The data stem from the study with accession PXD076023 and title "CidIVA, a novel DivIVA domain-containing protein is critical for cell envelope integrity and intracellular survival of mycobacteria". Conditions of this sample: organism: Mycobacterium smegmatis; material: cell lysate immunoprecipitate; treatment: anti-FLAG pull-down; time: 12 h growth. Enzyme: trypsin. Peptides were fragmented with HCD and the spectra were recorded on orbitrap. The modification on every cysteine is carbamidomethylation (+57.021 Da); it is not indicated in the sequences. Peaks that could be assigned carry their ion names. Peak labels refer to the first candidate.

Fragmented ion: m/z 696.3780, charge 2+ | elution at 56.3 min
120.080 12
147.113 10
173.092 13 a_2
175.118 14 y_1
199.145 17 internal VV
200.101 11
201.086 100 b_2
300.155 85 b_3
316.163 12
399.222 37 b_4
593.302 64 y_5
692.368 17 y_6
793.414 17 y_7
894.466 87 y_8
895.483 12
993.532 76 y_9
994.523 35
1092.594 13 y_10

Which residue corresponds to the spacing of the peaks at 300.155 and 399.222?
Gap of 99.067 observed, consistent with residue mass 99.068 for valine (V).

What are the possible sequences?
AQ[+0.9840]VVVTTVGPYTR
Estimated probability: 98%

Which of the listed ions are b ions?
b2, b3 and b4.

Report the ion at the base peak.
Identity of m/z 201.086: b_2 - the first 2 residues (AQ), charge 1+.